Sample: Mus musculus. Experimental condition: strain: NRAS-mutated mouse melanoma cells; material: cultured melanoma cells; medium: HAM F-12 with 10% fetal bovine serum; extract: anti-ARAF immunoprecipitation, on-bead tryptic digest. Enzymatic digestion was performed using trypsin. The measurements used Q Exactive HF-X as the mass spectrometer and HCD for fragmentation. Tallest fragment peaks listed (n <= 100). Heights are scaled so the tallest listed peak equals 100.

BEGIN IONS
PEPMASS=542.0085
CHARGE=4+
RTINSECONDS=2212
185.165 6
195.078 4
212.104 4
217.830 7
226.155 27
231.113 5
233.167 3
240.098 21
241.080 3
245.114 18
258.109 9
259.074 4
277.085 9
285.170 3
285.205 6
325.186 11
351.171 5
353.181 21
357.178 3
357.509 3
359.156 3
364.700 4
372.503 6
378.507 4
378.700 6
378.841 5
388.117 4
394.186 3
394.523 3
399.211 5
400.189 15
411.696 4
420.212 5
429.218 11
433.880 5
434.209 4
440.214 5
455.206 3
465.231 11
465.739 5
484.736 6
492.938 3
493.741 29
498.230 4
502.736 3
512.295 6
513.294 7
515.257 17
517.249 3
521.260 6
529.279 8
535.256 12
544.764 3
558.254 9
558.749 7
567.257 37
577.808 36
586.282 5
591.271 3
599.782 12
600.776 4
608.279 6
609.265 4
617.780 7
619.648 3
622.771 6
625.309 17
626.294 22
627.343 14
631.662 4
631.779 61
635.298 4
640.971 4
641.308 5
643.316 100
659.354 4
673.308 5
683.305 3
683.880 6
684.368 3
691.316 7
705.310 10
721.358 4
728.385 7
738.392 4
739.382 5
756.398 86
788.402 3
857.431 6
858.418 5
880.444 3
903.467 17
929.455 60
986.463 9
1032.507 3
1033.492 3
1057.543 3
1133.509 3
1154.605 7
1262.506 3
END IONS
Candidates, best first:
- RKPMSQEEM[+15.9949]EFIQRGGPE (0.99)
PTMs: oxidation on M9 | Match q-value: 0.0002
Identified fragments:
212.104  int GGP
226.155  int KP
240.098  int QE-H2O
245.114  y2+
258.109  int QE
259.074  int EM[+15.9949]-H2O
277.085  int EM[+15.9949]
285.205  b2+
359.156  y4+
364.700  b6++
378.507  b9+++
378.700  y7++
378.841  b9+++ iso1
399.211  int QRGG
420.212  b7-H2O++
429.218  b7++
484.736  b8-H2O++
493.741  b8++
498.230  y5-NH3+
513.294  b4+
515.257  y5+
558.254  b9-H2O++
558.749  b9-NH3++
567.257  b9++
622.771  b10-H2O++
625.309  y6-H2O+
626.294  y6-NH3+
631.779  b10++
640.971  b16+++
641.308  b16+++ iso1
643.316  y6+
705.310  b11++
728.385  b6+
738.392  y7-H2O+
739.382  y7-NH3+
756.398  y7+
857.431  b7+
903.467  y8+
986.463  b8+
1032.507  y9+
1133.509  b9+